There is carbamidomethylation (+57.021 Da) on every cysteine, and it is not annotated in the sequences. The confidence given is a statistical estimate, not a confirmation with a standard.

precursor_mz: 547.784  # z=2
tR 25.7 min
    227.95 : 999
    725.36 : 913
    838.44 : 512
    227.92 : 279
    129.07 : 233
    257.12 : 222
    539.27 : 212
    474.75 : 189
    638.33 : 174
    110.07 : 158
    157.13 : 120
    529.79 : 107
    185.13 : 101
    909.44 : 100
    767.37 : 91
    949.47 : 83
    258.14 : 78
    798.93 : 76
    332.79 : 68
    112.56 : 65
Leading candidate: GAQLSVNYSR (confident)
Calculated mass: 1093.5516 Da
Explained intensity: 49%
Bonds covered: 4 of 9
Fragment ions: {"129.07": "b2", "257.12": "b3", "474.75": "y8-H2O^2", "638.33": "y5", "725.36": "y6", "838.44": "y7", "949.47": "y8-NH3"}

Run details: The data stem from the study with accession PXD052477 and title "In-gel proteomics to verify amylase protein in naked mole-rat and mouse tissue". The study covers Mus musculus and Heterocephalus glaber. Sample details: extract: in-gel tryptic digest. enzyme=trypsin. The instrument was Orbitrap Exploris 480, and the fragmentation method was HCD.